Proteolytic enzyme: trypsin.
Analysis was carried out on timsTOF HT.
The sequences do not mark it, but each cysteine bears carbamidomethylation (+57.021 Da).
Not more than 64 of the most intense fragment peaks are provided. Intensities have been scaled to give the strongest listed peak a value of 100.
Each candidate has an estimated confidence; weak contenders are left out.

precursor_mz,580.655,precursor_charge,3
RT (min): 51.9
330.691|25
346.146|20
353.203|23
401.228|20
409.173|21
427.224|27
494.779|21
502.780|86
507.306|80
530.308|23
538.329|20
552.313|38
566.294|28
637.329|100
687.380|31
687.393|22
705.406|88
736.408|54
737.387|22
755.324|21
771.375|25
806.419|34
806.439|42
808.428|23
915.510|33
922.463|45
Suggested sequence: KAGHLPTLDAVAQYQK - strong, 90%
Modified residues: none
Molecular formula: C78H126N22O23
Theoretical neutral mass: 1738.9366 Da
Backbone bonds with an ion: 7 of 15
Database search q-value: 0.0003
Precursor neutral mass: 1738.943 Da
Fragment matches: b(7)(2+) 353.203, b(10)(2+) 502.780, b(5) 507.306, b(11)(2+) 552.313, y(4) 566.294, y(5) 637.329, b(7)-18 687.393, b(7) 705.406, y(6) 736.408, y(15)(2+) 806.419, b(9)-18 915.510, y(8) 922.463